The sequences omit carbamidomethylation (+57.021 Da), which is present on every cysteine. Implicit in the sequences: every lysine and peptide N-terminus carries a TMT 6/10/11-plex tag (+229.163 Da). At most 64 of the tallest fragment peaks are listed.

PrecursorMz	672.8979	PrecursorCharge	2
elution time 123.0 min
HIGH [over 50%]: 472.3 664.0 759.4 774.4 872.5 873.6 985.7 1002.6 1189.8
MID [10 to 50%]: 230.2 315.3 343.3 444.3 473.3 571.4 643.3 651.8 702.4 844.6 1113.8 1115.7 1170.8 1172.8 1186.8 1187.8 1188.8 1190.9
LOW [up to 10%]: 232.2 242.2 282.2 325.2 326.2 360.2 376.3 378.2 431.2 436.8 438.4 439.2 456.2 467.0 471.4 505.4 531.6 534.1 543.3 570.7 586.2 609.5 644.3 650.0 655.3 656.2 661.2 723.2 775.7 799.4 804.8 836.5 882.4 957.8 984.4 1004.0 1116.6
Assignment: LEVMGILQGR - near certain, 99%
Modifications: only the fixed ones; Chemical formula: C56[13C]4H106N15[15N]O16S; Calculated mass: 1343.7798 Da; Share of listed intensity explained: 68%; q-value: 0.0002; Protein: COP9 signalosome complex subunit 5 (PAPYR_10535, A0ABQ8U5U2); Position in protein: 60-69; Taxon: Paratrimastix pyriformis; Precursor neutral mass: 1343.781 Da
Identified fragments: 232.2: y2, 360.2: y3, 473.3: y4, 643.3: y6, 774.4: y7, 873.6: y8, 1002.6: y9, 343.3: b1, 472.3: b2, 571.4: b3, 702.4: b4, 759.4: b5, 872.5: b6, 985.7: b7, 1113.8: b8, 1170.8: b9, 456.2: y4-NH3, 984.4: y9-H2O, 315.3: a1, 444.3: a2, 543.3: a3, 844.6: a6, 664.0: prec-H2O++, 644.3: y6 13C

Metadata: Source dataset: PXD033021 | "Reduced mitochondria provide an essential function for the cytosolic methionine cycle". Species of origin: Paratrimastix pyriformis. Experimental condition: material: cells; tmt channels: differential centrifugation subcellular fractions (LOPIT). Digest: trypsin. Tandem mass spectra were obtained on Orbitrap Fusion by means of CID fragmentation. The fragment scans are low resolution (about ±0.5 m/z).